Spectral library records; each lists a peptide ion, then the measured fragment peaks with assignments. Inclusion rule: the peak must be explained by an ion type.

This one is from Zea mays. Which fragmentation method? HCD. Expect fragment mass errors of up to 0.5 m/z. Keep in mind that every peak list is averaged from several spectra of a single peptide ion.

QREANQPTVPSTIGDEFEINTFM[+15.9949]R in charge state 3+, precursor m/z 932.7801
1. 157.18 / 3134 (y1-18)
2. 175.16 / 1238 (y1)
3. 243.18 / 1268 (b4(2+))
4. 364.22 / 1330 (b6(2+))
5. 399.34 / 1108 (y6(2+))
6. 463.41 / 1086 (b8(2+))
7. 570.37 / 1261 (y4)
8. 571.39 / 2088 (a5)
9. 599.40 / 1655 (b5)
10. 684.42 / 2531 (y5)
11. 685.45 / 995 (y5 M+1)
12. 699.48 / 1334 (a6)
13. 710.43 / 1448 (b6-17)
14. 727.45 / 5639 (b6)
15. 728.41 / 2304 (b6 M+1)
16. 797.53 / 2510 (y6)
17. 798.53 / 1105 (y6 M+1)
18. 862.56 / 2066 (b16(2+))
19. 887.24 / 2308 (y15(2+))
20. 907.55 / 2422 (b8-18)
21. 925.51 / 1802 (b8)
22. 926.56 / 2983 (y7)
23. 927.57 / 1265 (y7 M+1)
24. 996.64 / 5312 (a9)
25. 1006.59 / 1227 (b9-18)
26. 1007.57 / 2029 (b9-17)
27. 1008.61 / 1017 (b9-17 M+1)
28. 1024.58 / 9999 (b9)
29. 1025.57 / 5585 (b9 M+1)
30. 1073.58 / 2132 (y8)
31. 1074.60 / 1268 (y8 M+1)
32. 1202.66 / 1390 (y9)
33. 1203.64 / 924 (y9 M+1)
34. 1311.70 / 2309 (b23(2+))
35. 1317.64 / 870 (y10)
36. 1374.71 / 4338 (y11)
37. 1375.72 / 3000 (y11 M+1)
38. 1772.87 / 2135 (y15)
39. 1773.88 / 1933 (y15 M+1)
Confidence: 0.99

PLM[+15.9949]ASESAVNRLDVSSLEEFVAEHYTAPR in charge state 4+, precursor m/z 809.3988
1. 175.19 / 1865 (y1)
2. 183.16 / 8806 (a2)
3. 211.20 / 4765 (b2)
4. 272.26 / 2103 (y2)
5. 343.21 / 1479 (y3)
6. 358.26 / 3828 (b3)
7. 372.86 / 3102 (y6(2+))
8. 429.32 / 1466 (b4)
9. 437.28 / 1198 (y7(2+))
10. 444.33 / 2761 (y4)
11. 522.47 / 1898 (y9(2+))
12. 607.45 / 5204 (y5)
13. 608.48 / 1695 (y5 M+1)
14. 660.56 / 1714 (y11(2+))
15. 744.48 / 6343 (y6)
16. 745.51 / 2470 (y6 M+1)
17. 750.69 / 1588 (b14(2+))
18. 793.96 / 6284 (b15(2+))
19. 837.57 / 1353 (b16(2+))
20. 855.52 / 1222 (y7-18)
21. 864.58 / 3751 (y23(3+))
22. 873.51 / 3960 (y7)
23. 936.57 / 7104 (y25(3+))
24. 944.57 / 9999 (y8)
25. 945.54 / 4158 (y8 M+1)
26. 958.76 / 1814 (b18(2+))
27. 960.30 / 8425 (y26(3+))
28. 1043.60 / 4150 (y9)
29. 1044.61 / 2908 (y9 M+1)
30. 1190.68 / 2871 (y10)
31. 1191.61 / 2456 (y10 M+1)
32. 1319.72 / 1753 (y11)
33. 1320.72 / 1286 (y11 M+1)
Confidence: 0.99